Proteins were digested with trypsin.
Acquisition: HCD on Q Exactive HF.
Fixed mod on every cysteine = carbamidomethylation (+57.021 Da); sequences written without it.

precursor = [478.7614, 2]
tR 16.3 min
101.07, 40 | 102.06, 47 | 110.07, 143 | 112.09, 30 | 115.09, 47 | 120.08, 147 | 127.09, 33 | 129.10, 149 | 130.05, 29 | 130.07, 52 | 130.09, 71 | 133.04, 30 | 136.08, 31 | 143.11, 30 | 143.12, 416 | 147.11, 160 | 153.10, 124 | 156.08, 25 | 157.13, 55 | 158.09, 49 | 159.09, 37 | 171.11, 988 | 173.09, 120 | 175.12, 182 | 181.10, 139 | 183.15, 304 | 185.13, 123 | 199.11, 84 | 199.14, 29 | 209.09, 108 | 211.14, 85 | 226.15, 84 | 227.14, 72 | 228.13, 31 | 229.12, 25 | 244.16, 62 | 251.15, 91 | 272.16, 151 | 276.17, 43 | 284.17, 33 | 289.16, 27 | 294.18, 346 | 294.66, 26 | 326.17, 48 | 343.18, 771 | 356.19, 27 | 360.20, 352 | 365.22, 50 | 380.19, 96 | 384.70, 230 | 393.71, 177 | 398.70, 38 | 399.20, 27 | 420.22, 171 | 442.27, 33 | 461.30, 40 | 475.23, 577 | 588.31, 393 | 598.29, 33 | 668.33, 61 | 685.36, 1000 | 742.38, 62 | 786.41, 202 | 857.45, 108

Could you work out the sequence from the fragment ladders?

The precursor ion (m/z 478.7614, charge 2+) has a neutral mass of 955.508 Da.

The y series goes from the C-terminus, and its starting value is water plus a proton (19.018):
y1 175.12: +156.10 = R
y2 289.16: +114.04 = N
y3 360.20: +71.04 = A
y4 475.23: +115.03 = D
y5 588.31: +113.08 = L/I
y6 685.36: +97.05 = P
y7 786.41: +101.05 = T
y8 857.45: +71.04 = A
From the final y ion to the full peptide (MH+): 99.07 = V

Start at 1.007 (a proton) and follow the b series from the N-terminus:
b2 171.11: +170.10 = a gap that fits A + V, or G + L/I (order open)
b3 272.16: +101.05 = T

Assigned peptide VATPIDANR, theoretical mass 955.509 Da. The steps do not tell L from I, so the letters chosen there are not shown by the ladders.

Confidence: 99%
Peaks accounted for:
| m/z | ion |
|---|---|
| 685.36 | y6 |
| 171.11 | b2 |
| 343.18 | y6^2 |
| 475.23 | y4 |
| 143.12 | a2 |
| 588.31 | y5 |
| 360.20 | y3 |
| 183.15 | internal PI-CO |
| 384.70 | y7-H2O^2 |
| 786.41 | y7 |
| 175.12 | y1 |
| 393.71 | y7^2 |
| 420.22 | y8-H2O^2 |
| 272.16 | b3 |
| 181.10 | internal TP-H2O |
| 153.10 | b2-H2O |
| 173.09 | internal AT |
| 857.45 | y8 |
| 211.14 | internal PI |
| 199.11 | internal TP |
| 244.16 | a3 |
| 668.33 | y6-NH3 |
| 158.09 | y1-NH3 |
| 326.17 | internal PID |
| 112.09 | immonium R-NH3 |
| 289.16 | y2 |
| 294.66 | y5^2 |
| 229.12 | internal ID |